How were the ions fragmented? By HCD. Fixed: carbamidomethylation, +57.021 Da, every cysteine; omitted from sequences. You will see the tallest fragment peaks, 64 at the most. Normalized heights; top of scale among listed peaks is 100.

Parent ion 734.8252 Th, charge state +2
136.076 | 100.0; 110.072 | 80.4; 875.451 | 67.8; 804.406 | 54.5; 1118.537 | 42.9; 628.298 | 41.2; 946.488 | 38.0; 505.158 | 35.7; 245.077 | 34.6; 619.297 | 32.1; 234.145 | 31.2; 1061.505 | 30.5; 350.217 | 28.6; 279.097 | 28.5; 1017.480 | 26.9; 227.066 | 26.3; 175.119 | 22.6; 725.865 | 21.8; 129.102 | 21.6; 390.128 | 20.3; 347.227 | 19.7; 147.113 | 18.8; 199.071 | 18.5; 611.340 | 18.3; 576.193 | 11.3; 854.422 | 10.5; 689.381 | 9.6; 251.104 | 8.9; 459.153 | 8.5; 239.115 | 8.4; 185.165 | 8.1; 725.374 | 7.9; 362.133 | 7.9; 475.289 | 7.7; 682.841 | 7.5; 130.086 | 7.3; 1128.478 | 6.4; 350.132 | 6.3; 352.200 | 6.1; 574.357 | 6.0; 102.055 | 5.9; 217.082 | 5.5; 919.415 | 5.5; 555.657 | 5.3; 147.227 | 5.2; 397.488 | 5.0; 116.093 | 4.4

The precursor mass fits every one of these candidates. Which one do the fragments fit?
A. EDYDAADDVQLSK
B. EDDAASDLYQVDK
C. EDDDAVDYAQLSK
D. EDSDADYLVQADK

A, namely EDYDAADDVQLSK.

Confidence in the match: confident
Fragment matches: a1 at 102.055, y1-H2O at 129.102, y1-NH3 at 130.086, Y immonium at 136.076, y1 at 147.113, a2 at 217.082, b2-H2O at 227.066, y2 at 234.145, b2 at 245.077, int(DY-CO) at 251.104, int(DY) at 279.097, y3 at 347.227, int(YDA) at 350.132, b3-H2O at 390.128, y4 at 475.289, b4-H2O at 505.158, y5 at 574.357, b5-H2O at 576.193, y6 at 689.381, y7 at 804.406, y8 at 875.451, y9 at 946.488, y10 at 1061.505